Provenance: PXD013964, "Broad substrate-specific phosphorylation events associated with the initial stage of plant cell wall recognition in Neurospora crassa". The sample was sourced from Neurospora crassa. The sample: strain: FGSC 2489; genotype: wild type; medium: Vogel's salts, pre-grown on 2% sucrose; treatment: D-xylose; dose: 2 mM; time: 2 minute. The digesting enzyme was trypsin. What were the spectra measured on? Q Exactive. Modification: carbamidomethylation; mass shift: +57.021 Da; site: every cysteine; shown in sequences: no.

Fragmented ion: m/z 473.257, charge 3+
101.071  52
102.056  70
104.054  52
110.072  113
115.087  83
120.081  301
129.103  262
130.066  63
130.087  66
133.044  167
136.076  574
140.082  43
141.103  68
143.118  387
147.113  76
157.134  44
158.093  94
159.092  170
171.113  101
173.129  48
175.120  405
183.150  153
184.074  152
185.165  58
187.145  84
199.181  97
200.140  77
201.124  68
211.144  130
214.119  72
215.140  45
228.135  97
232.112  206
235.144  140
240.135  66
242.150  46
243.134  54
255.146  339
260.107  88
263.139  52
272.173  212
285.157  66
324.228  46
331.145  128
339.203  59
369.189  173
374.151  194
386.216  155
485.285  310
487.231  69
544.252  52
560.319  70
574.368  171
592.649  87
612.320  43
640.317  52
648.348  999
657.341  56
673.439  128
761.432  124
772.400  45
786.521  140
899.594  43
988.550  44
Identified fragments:
175.120  y1 +R
272.173  y2 +P
386.216  y3 +N
485.285  y4 +V
648.348  y5 +Y
761.432  y6 +I
171.113  b2 +GI
331.145  b3 +C
544.252  b5 +VN
657.341  b6 +L
158.093  y1-NH3
255.146  y2-NH3
369.189  y3-NH3
640.317  b6-NH3
143.118  a2
200.140  NL-CO internal
214.119  VN internal
228.135  NL internal
232.112  CV-CO internal
235.144  YV-CO internal
260.107  CV internal
263.139  YV internal
374.151  CVN internal
133.044  Imm-C(cam)
136.076  Imm-Y
Best match: GICVNLIYVNPR
ID confidence: confident
Molecular formula: C63H104N18O17S
Cleavages seen: 9 of 11
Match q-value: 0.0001
Source protein: Fatty acid synthase subunit beta (cel-2, V5IMJ4)
Position in protein: 658-669
Protein's organism: Neurospora crassa